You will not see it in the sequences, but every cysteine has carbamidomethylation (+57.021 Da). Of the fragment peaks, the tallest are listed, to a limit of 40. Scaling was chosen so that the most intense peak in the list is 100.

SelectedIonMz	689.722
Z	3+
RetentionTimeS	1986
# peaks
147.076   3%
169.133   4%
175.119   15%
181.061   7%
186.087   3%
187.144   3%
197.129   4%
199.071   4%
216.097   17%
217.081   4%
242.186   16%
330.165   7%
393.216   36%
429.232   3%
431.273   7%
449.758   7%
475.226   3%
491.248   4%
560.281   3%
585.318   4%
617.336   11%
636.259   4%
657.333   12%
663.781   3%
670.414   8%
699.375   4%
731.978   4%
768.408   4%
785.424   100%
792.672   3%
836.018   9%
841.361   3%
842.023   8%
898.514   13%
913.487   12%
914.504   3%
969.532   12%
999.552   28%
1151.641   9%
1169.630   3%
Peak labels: y3+ +QRK 431.273, y5+ +GE 617.336, y7+ +PA 785.424, y7++ 393.216, y8+ +L 898.514, y8++ 449.758, y9+ +T 999.552, y13++ 699.375, y17++ 913.487, b2+ +LK 242.186, b6+ 670.414, b9+ +ANN 969.532, y7-NH3+ 768.408, b11-H2O+ 1151.641, internal-AN 186.087, internal-SE-H2O 199.071, internal-SE 217.081, internal-SEL 330.165, internal-SELV 429.232
Peptide: LKSELVANNVTLPAGEQRK - 0.90
Mods: none | Monoisotopic mass: 2066.1484 Da | Bond coverage: 8 of 18 | Source protein: Lamina-associated polypeptide 2, isoform alpha (TMPO, P42166) | Protein positions: 16-34 | Species: Homo sapiens | Order not shown by the fragments: L1-K2, S3-V6, A7-N9, P13-A14, G15-E16, Q17-K19

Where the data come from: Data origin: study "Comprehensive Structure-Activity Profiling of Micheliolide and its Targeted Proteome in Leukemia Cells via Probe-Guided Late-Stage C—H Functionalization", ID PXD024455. The material is from Homo sapiens. Sample conditions: strain: M9-ENL1; material: cell lysate; extract: neutravidin pull-down with biotinylated micheliolide probe. The peptides result from digestion with trypsin. Tandem mass spectra were obtained on Q Exactive Plus by means of HCD fragmentation.